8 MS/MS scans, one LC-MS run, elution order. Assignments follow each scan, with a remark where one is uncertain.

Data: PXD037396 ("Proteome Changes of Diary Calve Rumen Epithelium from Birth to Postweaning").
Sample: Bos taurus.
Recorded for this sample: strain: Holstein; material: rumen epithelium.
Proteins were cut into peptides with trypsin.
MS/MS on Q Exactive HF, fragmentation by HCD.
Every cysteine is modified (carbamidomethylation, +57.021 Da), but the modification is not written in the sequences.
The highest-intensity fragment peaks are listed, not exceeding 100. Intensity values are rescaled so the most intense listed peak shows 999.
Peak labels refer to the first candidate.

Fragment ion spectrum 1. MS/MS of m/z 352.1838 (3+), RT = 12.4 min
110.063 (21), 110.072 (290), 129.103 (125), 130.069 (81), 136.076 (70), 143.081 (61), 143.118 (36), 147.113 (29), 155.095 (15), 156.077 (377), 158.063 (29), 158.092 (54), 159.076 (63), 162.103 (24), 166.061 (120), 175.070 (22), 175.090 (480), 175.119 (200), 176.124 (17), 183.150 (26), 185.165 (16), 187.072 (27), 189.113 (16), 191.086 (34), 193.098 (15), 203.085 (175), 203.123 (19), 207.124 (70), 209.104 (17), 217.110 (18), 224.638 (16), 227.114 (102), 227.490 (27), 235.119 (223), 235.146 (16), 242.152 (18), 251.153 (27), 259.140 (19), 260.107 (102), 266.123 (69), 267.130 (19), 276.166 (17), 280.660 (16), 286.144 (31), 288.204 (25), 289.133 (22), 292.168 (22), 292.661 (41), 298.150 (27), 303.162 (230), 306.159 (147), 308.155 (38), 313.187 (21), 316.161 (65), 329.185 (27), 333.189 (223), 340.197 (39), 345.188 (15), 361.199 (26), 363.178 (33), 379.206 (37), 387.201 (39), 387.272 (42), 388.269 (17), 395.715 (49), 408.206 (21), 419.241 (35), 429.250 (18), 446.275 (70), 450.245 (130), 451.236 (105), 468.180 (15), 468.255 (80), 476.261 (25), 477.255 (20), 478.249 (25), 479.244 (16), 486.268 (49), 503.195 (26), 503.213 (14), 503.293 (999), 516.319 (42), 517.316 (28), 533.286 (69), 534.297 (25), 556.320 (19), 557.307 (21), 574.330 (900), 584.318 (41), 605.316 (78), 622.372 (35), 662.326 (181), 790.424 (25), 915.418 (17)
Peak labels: [(136.076, "imm Y"), (158.092, "y1-NH3"), (175.119, "y1"), (176.124, "y1 isotope"), (289.133, "y2-NH3"), (306.159, "y2"), (387.201, "y6-NH3^2"), (395.715, "y6^2"), (419.241, "y3"), (533.286, "y4"), (662.326, "y5"), (790.424, "y6")]
Top candidate: TYKENIMR
Estimated confidence: 90%
Precursor neutral mass: 1053.530 Da

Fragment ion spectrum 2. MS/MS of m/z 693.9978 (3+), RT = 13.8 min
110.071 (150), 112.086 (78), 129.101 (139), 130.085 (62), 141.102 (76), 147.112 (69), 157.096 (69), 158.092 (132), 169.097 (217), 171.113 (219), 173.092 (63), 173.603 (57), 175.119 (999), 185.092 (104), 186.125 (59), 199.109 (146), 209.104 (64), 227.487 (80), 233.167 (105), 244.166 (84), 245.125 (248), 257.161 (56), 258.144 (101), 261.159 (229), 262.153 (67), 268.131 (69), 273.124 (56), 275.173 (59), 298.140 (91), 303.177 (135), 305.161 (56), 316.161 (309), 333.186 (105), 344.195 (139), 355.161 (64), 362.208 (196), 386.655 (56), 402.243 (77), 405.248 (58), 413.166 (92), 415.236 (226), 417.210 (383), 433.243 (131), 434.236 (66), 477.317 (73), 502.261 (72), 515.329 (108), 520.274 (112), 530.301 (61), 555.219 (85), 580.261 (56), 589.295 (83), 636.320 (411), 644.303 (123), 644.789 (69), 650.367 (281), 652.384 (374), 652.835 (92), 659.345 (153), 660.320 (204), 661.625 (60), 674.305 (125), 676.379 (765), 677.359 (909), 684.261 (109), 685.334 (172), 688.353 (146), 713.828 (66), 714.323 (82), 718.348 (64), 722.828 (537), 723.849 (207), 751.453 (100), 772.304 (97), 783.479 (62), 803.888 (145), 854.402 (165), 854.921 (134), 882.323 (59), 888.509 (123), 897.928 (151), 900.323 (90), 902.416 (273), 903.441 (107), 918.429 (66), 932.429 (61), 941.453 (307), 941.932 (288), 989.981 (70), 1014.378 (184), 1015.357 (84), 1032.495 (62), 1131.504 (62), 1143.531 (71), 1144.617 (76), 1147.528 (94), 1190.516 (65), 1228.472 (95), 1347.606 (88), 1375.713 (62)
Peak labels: [(110.071, "imm H"), (112.086, "imm R-NH3"), (158.092, "y1-NH3"), (171.113, "a2"), (175.119, "y1"), (199.109, "b2"), (258.144, "a3"), (268.131, "b3-H2O"), (303.177, "y2"), (355.161, "b4-H2O"), (402.243, "y3"), (515.329, "y4"), (652.384, "y5"), (652.835, "y10^2"), (688.353, "y11^2"), (751.453, "y6"), (803.888, "y13^2"), (854.402, "y14^2"), (888.509, "y7"), (897.928, "y15^2"), (932.429, "y16-H2O^2"), (941.453, "y16^2"), (989.981, "y17^2"), (1144.617, "y9"), (1375.713, "y11")]
Top candidate: TPSSTCAACQQHVHLVQR
Estimated confidence: 99%
Species: Bos taurus
Precursor neutral mass: 2078.972 Da
Probably mixed in: GSSDHAESENVDVPAEDEGKEGAGEQK, charge 4, m/z 693.55; its peaks: y1 147.112, y2 275.173, b6 555.219, y6 589.295, b7 684.261, b10 1014.378, y10 1032.495, b12 1228.472, y13 1347.606

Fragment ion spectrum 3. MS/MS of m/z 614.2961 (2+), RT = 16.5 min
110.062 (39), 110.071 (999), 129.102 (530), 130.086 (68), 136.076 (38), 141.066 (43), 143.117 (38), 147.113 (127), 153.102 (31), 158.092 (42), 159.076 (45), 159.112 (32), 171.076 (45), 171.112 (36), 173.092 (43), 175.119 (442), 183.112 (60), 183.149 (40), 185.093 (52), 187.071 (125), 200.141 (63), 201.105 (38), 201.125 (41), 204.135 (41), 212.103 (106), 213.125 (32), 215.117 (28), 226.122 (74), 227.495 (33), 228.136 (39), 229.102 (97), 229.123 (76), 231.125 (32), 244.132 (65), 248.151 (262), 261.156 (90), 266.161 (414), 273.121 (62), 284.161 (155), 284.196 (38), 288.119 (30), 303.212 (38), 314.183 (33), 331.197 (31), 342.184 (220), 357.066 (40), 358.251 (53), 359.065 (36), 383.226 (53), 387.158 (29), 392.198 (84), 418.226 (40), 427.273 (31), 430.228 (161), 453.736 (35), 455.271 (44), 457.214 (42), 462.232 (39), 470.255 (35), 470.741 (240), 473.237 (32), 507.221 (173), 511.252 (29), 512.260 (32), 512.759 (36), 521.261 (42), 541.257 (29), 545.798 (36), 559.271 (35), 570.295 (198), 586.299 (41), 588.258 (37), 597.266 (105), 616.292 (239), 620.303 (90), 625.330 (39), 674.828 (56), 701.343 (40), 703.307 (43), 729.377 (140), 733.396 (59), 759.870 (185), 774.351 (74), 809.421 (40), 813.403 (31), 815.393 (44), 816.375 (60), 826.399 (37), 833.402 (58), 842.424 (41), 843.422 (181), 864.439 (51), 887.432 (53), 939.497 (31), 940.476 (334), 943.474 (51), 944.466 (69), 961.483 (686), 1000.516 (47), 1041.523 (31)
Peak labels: [(129.102, "y1-H2O"), (130.086, "y1-NH3"), (147.113, "y1"), (159.076, "a2"), (187.071, "b2"), (288.119, "b3"), (430.228, "y4"), (462.232, "y9-NH3^2"), (470.741, "y9^2"), (511.252, "internal-PNLGE"), (512.260, "y10-H2O^2"), (512.759, "y10-H2O^2 isotope"), (521.261, "y10^2"), (541.257, "y5-H2O"), (559.271, "y5"), (616.292, "y6"), (729.377, "y7"), (826.399, "y8-NH3"), (843.422, "y8"), (940.476, "y9"), (1041.523, "y10")]
Top candidate: ADTPNLGEGPEK
Estimated confidence: 99%
Species: Bos taurus
Precursor neutral mass: 1226.578 Da
Probably mixed in: HKPMLIDMNK, charge 2, m/z 613.82; its peaks: y2 261.156, b2 266.161, y3 392.198, y4 507.221, y5 620.303, y6 733.396, y8 961.483

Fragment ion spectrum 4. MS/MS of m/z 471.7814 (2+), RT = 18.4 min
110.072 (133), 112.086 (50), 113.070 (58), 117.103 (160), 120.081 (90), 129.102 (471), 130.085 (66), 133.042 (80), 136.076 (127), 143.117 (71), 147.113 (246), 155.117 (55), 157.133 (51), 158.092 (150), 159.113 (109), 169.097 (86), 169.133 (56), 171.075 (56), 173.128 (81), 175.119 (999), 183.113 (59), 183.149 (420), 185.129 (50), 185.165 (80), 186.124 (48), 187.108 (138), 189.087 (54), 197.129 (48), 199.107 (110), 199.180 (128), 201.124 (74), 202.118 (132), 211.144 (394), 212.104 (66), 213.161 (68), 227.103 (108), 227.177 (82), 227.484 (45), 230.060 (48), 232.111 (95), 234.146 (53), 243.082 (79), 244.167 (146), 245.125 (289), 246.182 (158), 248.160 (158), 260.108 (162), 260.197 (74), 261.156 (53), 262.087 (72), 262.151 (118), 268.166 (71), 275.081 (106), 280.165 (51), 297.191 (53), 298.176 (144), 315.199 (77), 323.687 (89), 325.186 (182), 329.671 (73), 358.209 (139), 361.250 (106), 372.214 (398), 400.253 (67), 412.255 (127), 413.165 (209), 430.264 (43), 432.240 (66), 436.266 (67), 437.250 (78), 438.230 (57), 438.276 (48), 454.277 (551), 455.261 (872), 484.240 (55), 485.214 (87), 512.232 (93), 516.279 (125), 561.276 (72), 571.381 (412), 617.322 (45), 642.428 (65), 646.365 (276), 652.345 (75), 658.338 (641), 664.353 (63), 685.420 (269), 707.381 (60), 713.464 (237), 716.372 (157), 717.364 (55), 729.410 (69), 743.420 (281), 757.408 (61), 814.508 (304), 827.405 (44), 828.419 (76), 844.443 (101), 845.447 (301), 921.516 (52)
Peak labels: [(112.086, "imm R-NH3"), (120.081, "imm F"), (158.092, "y1-NH3"), (175.119, "y1"), (183.113, "b2-NH3"), (280.165, "b3-NH3"), (297.191, "b3"), (323.687, "y5^2"), (372.214, "y6^2"), (646.365, "y5"), (743.420, "y6")]
Top candidate: KAPPNLFR
Estimated confidence: 90%
Species: Bos taurus
Precursor neutral mass: 941.548 Da

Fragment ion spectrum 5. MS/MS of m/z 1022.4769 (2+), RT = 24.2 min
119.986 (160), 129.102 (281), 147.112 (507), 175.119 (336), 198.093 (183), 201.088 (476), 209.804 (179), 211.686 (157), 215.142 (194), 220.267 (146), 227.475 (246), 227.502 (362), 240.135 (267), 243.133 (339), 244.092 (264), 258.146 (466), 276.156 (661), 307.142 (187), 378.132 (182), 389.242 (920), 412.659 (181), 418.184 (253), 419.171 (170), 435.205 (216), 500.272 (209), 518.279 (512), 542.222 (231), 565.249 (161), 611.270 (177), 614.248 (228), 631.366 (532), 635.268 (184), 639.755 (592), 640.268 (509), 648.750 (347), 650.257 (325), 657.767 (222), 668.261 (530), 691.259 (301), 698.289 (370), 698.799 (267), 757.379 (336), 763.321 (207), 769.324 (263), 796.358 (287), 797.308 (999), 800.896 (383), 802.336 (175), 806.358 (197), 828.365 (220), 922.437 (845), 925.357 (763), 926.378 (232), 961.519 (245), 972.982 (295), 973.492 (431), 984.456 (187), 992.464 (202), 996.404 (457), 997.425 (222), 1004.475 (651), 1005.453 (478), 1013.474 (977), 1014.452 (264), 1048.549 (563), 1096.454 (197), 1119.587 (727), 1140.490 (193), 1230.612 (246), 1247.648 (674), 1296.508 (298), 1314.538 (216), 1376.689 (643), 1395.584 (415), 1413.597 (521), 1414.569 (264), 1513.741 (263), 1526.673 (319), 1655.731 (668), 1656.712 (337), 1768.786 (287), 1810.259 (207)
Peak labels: [(129.102, "y1-H2O"), (147.112, "y1"), (201.088, "b2"), (243.133, "internal-LE"), (244.092, "internal-AGD"), (258.146, "y2-H2O"), (276.156, "y2"), (389.242, "y3"), (500.272, "y4-H2O"), (518.279, "y4"), (542.222, "b11^2"), (614.248, "b13^2"), (631.366, "y5"), (640.268, "a7"), (648.750, "b14-H2O^2"), (650.257, "b7-H2O"), (657.767, "b14^2"), (668.261, "b7"), (698.289, "b15-H2O^2"), (757.379, "y14^2"), (797.308, "b8"), (800.896, "y15^2"), (828.365, "b17^2"), (922.437, "y18^2"), (925.357, "b9"), (961.519, "y9"), (996.404, "b10"), (1013.474, "prec-H2O^2"), (1048.549, "y10"), (1119.587, "y11"), (1230.612, "y12-NH3"), (1247.648, "y12"), (1296.508, "b14-H2O"), (1314.538, "b14"), (1376.689, "y13"), (1395.584, "b15-H2O"), (1413.597, "b15"), (1513.741, "y14"), (1526.673, "b16"), (1655.731, "b17"), (1768.786, "b18")]
Top candidate: AEAGDSHEQASGSSVLELEK
Estimated confidence: 99%
Precursor neutral mass: 2042.939 Da

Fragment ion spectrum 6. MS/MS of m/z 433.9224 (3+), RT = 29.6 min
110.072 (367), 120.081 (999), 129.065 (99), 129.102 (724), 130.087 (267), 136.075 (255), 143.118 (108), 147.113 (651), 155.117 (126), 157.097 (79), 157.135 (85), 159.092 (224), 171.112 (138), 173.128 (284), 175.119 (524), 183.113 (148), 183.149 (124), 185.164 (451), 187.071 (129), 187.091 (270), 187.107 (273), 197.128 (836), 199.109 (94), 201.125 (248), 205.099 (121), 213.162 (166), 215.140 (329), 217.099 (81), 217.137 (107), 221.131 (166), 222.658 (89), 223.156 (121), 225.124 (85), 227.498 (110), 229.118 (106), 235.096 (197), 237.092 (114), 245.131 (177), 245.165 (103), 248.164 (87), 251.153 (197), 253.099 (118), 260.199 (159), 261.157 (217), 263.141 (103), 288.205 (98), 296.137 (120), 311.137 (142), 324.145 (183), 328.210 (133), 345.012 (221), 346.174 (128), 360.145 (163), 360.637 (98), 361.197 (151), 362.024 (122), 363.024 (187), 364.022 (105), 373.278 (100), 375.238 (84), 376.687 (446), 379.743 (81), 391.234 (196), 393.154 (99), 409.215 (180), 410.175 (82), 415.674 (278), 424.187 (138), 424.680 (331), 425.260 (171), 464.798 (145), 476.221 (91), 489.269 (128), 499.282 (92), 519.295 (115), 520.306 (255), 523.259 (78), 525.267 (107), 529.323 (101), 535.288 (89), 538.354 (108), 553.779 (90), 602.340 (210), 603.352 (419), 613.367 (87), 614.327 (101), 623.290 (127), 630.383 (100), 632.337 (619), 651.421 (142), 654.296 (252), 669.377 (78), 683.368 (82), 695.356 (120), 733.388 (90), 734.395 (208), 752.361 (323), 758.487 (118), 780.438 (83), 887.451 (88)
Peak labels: [(129.102, "y1-H2O"), (130.087, "y1-NH3"), (147.113, "y1"), (215.140, "a2"), (225.124, "b2-H2O"), (260.199, "y2"), (373.278, "y3"), (379.743, "y6^2"), (464.798, "y8^2"), (520.306, "y9-H2O^2"), (529.323, "y9^2"), (613.367, "y5-NH3"), (630.383, "y5"), (758.487, "y6"), (780.438, "b7-H2O")]
Top candidate: EIEGLKQELIK
Estimated confidence: 90%
Species: Bos taurus
Precursor neutral mass: 1298.745 Da

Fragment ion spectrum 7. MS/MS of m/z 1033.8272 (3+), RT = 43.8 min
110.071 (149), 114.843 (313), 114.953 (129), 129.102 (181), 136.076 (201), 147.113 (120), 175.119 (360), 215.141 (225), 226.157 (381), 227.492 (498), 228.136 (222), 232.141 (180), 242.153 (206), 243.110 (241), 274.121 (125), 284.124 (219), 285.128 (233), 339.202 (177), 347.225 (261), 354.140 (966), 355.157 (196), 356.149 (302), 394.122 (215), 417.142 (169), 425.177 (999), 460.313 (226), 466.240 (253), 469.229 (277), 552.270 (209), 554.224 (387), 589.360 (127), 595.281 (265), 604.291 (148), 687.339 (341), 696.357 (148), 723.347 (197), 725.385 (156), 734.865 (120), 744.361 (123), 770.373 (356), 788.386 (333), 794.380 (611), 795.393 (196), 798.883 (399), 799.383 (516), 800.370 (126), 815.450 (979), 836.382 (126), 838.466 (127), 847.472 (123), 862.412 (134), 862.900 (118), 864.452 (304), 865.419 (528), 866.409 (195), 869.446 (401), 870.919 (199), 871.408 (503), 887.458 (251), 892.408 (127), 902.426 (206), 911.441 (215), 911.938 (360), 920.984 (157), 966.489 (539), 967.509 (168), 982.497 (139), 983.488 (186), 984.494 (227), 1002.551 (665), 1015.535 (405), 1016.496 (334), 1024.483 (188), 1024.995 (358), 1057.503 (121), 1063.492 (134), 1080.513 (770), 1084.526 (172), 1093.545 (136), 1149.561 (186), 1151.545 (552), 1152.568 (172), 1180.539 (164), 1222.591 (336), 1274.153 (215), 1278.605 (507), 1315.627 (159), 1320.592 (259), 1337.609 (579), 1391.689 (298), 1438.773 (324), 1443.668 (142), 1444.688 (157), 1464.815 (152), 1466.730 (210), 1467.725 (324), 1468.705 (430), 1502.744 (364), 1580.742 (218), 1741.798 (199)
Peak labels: [(136.076, "imm Y"), (175.119, "y1"), (243.110, "internal-GGQ"), (339.202, "internal-PLQ"), (354.140, "b4"), (425.177, "b5"), (466.240, "y3"), (554.224, "b6"), (595.281, "y4"), (687.339, "b13-H2O^2"), (696.357, "b13^2"), (723.347, "y5"), (725.385, "internal-PLQKEE"), (794.380, "y6"), (865.419, "y7"), (892.408, "b9"), (902.426, "y17-H2O^2"), (911.441, "y17^2"), (911.938, "y17^2 isotope"), (1063.492, "y9-NH3"), (1080.513, "y9"), (1149.561, "b11"), (1151.545, "y10"), (1180.539, "b24-NH3^2"), (1222.591, "y11"), (1278.605, "b12"), (1320.592, "y12-NH3"), (1337.609, "y12"), (1391.689, "b13"), (1580.742, "y15")]
Top candidate: (-17.03)-QGGQAEPLQKEELQSGVDAANTAAQEYQR
Estimated confidence: 99%
Species: Bos taurus
Precursor neutral mass: 3098.460 Da

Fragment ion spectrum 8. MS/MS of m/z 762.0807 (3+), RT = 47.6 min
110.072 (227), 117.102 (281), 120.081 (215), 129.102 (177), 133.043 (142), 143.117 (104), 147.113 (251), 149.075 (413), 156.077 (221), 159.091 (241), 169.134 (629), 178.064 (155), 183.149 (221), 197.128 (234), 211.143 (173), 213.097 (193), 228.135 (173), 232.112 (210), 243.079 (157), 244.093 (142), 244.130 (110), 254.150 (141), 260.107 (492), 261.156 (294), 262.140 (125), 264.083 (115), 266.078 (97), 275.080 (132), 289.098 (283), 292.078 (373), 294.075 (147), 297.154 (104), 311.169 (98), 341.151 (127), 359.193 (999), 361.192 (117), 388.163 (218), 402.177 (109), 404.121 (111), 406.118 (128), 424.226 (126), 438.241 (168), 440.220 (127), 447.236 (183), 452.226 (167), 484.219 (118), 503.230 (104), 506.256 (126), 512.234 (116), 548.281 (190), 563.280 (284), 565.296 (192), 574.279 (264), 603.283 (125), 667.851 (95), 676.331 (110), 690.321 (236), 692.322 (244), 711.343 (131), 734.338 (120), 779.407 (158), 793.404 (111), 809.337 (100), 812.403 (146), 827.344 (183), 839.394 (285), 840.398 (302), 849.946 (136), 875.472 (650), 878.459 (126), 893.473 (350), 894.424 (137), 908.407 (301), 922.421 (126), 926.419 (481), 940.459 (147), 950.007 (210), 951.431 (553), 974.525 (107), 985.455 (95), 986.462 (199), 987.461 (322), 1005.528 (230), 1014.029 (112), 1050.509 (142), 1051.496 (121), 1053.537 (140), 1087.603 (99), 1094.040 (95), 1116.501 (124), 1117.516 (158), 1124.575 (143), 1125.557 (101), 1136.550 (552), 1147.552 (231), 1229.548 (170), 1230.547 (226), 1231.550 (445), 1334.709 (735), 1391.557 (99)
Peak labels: [(438.241, "y9^2"), (875.472, "y9"), (985.455, "b11")]
Top candidate: QASLSPAGDSAVLVLPPPPSPGAR
Estimated confidence: 60%
Alternative assignments: something else - 40%
Precursor neutral mass: 2283.220 Da